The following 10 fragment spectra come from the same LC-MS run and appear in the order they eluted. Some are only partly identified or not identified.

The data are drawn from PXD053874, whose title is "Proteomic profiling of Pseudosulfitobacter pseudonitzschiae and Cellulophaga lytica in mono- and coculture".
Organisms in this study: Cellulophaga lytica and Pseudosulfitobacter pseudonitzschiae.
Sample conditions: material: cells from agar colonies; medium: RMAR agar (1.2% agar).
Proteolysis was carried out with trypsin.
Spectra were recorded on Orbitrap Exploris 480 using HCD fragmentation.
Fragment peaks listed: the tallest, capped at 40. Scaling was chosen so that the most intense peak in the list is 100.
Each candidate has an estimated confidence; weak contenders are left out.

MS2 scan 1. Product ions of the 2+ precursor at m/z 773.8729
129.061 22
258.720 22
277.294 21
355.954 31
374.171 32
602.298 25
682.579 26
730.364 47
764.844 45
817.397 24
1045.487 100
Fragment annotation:
m/z 1045.49: y9
m/z 374.17: b4
m/z 730.36: b7
m/z 817.40: b8
What it could be:
1. TGNTKPMSPPHDHK [0.90]
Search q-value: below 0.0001
From protein: L-glutamate gamma-semialdehyde dehydrogenase (Celly_0635, F0RB68)

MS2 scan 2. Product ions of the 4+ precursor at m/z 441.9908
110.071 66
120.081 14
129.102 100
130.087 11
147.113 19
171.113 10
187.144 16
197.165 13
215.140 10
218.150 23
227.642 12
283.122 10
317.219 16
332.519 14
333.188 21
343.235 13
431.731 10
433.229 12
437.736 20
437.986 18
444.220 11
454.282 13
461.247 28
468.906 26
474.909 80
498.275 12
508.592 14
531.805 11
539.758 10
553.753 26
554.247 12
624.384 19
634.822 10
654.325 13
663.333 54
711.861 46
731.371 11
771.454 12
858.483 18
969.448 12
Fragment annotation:
m/z 147.11: y1
m/z 218.15: y2
m/z 317.22: y3
m/z 454.28: y4
m/z 227.64: y4++
m/z 624.38: y6
m/z 771.45: y7
m/z 858.48: y8
m/z 498.28: y9++
m/z 332.52: y9+++
m/z 634.82: y12++
m/z 663.33: y13++
m/z 711.86: y14++
m/z 474.91: y14+++
m/z 508.59: y15+++
m/z 343.24: b3
m/z 129.10: y1-H2O
m/z 130.09: y1-NH3
m/z 654.33: y13-H2O++
m/z 437.74: parent-NH3++++
m/z 171.11: internal-GI
m/z 187.14: internal-LT-CO
m/z 215.14: internal-LT
m/z 110.07: imm(H)
m/z 120.08: imm(F)
m/z 437.99: parent-NH3++++ iso1
What it could be:
1. KLTPGGSEHSFGIHVAK [0.99]
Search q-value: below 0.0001
From protein: DNA mismatch repair protein MutS (mutS, F0RD50)

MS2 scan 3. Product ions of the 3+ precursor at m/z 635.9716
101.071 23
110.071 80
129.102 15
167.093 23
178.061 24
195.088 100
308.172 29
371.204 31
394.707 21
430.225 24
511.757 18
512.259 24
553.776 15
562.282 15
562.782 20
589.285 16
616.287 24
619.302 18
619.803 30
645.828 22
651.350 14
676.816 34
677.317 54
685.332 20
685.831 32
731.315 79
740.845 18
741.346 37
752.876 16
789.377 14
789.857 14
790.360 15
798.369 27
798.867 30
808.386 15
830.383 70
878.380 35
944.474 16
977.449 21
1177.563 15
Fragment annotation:
m/z 878.38: y8
m/z 977.45: y9
m/z 1177.56: y11
m/z 589.29: y11++
m/z 645.83: y12++
m/z 752.88: y14++
m/z 830.38: b8
m/z 129.10: y1-H2O
m/z 808.39: y15-H2O++
What it could be:
1. TGNEDVITVVGC[+71.0371]GGDRDK [0.90]
From protein: UDP-N-acetylmuramoyl-L-alanyl-D-glutamate--2,6-diaminopimelate ligase (murE, F0RDS9)
Further peaks fit a co-eluting peptide: GHLETIHAYTNDQNLVDNMHSK, charge 4, m/z 635.05; its peaks: b2 195.09, b3 308.17, y3 371.20, y5 616.29, b6 651.35, y6 731.32

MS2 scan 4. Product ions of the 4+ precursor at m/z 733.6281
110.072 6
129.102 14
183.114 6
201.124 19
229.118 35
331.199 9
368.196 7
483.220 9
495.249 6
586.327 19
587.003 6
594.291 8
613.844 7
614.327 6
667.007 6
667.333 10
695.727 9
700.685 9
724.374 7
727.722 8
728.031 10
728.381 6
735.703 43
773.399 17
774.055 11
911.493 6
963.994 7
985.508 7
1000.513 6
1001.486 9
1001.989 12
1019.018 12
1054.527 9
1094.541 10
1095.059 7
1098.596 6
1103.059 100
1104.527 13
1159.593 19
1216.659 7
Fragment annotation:
m/z 594.29: y5
m/z 1019.02: y17++
m/z 1054.53: y18++
m/z 1103.06: y19++
m/z 735.70: y19+++
m/z 1159.59: y20++
m/z 773.40: y20+++
m/z 229.12: b2
m/z 129.10: y1-H2O
m/z 1094.54: y19-NH3++
m/z 483.22: b6-H2O
m/z 201.12: a2
m/z 110.07: imm(H)
What it could be:
1. IDAGGSILPASEETVKNKQHYVFQDGK [0.60]

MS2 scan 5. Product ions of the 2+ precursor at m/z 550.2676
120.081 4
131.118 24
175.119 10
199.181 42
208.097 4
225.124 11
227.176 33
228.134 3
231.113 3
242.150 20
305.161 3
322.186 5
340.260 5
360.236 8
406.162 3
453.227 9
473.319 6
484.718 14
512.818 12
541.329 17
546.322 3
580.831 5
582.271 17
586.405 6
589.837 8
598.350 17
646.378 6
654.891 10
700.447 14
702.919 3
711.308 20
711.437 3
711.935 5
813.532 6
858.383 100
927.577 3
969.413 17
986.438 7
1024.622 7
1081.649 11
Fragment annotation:
m/z 175.12: y1
m/z 322.19: y2
m/z 453.23: y3
m/z 582.27: y4
m/z 711.31: y5
m/z 858.38: y6
m/z 986.44: y7
m/z 242.15: b2
m/z 305.16: y2-NH3
m/z 969.41: y7-NH3
m/z 484.72: y7-H2O++
m/z 225.12: b2-NH3
m/z 406.16: internal-FEE
m/z 120.08: imm(F)
What it could be:
1. LQFEEMFR [0.99]
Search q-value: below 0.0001
From protein: histidine kinase (Celly_3284, F0RF84)
Further peaks fit a co-eluting peptide: ILIINGPNLNLLGKR, charge 3, m/z 550.02; its peaks: b2 227.18, b3 340.26, y3 360.24, y4 473.32, y5 586.41, y6 700.45, y7 813.53, y8 927.58, y9 1024.62, y10 1081.65

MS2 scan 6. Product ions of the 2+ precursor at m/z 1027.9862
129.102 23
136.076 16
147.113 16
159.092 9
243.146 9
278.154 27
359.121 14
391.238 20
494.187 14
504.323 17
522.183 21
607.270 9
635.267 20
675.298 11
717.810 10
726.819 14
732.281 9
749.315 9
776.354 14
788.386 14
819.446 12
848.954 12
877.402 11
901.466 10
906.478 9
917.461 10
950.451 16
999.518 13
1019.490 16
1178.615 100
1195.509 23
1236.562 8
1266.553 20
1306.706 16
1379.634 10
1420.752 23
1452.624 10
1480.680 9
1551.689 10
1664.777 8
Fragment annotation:
m/z 1195.51: y11
m/z 1266.55: y12
m/z 1379.63: y13
m/z 1480.68: y14
m/z 788.39: y15-H2O++
What it could be:
1. AFENLTLAGGFDSFGDTHR [0.90]
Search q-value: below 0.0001
From protein: DNA polymerase III subunit alpha (Celly_1702, F0RAX0)

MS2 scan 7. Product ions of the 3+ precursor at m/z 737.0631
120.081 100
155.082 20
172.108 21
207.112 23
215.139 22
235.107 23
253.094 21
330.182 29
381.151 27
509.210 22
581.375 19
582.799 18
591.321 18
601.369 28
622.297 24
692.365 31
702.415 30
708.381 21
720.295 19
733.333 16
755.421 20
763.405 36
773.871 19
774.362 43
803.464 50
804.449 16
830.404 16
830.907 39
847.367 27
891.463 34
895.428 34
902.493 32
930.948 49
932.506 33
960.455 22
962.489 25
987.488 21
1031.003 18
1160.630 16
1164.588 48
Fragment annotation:
m/z 601.37: y6
m/z 702.42: y7
m/z 803.46: y8
m/z 932.51: y9
m/z 215.14: b2
m/z 581.38: b5
m/z 755.42: b6
m/z 902.49: b7
m/z 1164.59: b9
m/z 582.80: b9++
m/z 120.08: imm(F)
What it could be:
1. LTRPIC[+71.0371]FFDLETTGINVAK [0.90]
From protein: Exonuclease RNase T and DNA polymerase III (Celly_0486, F0R9Z2)

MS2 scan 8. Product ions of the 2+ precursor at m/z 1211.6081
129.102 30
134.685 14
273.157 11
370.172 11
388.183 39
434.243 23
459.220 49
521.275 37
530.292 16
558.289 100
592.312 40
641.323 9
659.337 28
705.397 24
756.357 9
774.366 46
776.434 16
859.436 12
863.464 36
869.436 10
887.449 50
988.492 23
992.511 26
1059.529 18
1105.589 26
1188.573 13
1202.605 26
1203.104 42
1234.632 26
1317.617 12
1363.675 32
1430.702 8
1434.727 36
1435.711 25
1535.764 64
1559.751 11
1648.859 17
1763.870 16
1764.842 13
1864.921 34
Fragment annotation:
m/z 434.24: y3
m/z 521.28: y4
m/z 592.31: y5
m/z 705.40: y6
m/z 776.43: y7
m/z 863.46: y8
m/z 992.51: y9
m/z 1105.59: y10
m/z 1234.63: y11
m/z 1363.68: y12
m/z 1434.73: y13
m/z 1535.76: y14
m/z 1648.86: y15
m/z 1763.87: y16
m/z 1864.92: y17
m/z 273.16: b3
m/z 388.18: b4
m/z 459.22: b5
m/z 558.29: b6
m/z 659.34: b7
m/z 774.37: b8
m/z 887.45: b9
m/z 988.49: b10
m/z 1059.53: b11
m/z 1188.57: b12
m/z 1317.62: b13
m/z 1430.70: b14
m/z 1559.75: b15
m/z 129.10: y1-H2O
m/z 370.17: b4-H2O
m/z 641.32: b7-H2O
m/z 756.36: b8-H2O
m/z 869.44: b9-H2O
m/z 530.29: a6
m/z 1202.61: parent-H2O++
m/z 1203.10: parent-H2O++ iso1
What it could be:
1. SGKDAVTDITAEELESALASC[+71.0371]LK [0.90]
From protein: Twin-arginine translocation pathway signal (Celly_1668, F0RAT6)

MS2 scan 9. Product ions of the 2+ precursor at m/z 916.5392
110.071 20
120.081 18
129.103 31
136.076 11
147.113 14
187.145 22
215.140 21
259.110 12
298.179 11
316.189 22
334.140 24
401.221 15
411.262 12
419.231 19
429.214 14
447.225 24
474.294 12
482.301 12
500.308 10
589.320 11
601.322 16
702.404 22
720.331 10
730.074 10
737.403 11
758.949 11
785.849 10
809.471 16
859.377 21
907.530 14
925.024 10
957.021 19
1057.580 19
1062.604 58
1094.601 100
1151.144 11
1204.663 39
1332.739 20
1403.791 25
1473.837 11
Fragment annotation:
m/z 147.11: y1
m/z 474.29: y4
m/z 589.32: y5
m/z 702.40: y6
m/z 1057.58: y9
m/z 1204.66: y10
m/z 1332.74: y11
m/z 1403.79: y12
m/z 758.95: y13++
m/z 809.47: y14++
m/z 215.14: b2
m/z 316.19: b3
m/z 500.31: b5
m/z 737.40: b13++
m/z 129.10: y1-H2O
m/z 298.18: b3-H2O
m/z 411.26: b4-H2O
m/z 482.30: b5-H2O
m/z 187.15: a2
m/z 907.53: parent-H2O++
m/z 120.08: imm(F)
What it could be:
1. TLTLAKFNQLIDDLVK [0.90]
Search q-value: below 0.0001
From protein: Chaperone protein DnaK (dnaK, F0RAD4)

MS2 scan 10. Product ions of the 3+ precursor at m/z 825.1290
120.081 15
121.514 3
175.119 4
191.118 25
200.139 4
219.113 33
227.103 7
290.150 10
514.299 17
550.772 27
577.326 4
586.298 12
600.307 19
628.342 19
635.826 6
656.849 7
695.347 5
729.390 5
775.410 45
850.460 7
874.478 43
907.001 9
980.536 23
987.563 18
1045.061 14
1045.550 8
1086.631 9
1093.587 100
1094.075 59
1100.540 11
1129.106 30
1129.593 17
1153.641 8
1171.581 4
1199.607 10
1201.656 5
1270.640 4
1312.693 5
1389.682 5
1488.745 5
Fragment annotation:
m/z 1153.64: y10
m/z 577.33: y10++
m/z 200.14: a2
m/z 120.08: imm(F)
What it could be:
1. QVIGSIVEYLFAPEDPVKVIEK [0.60]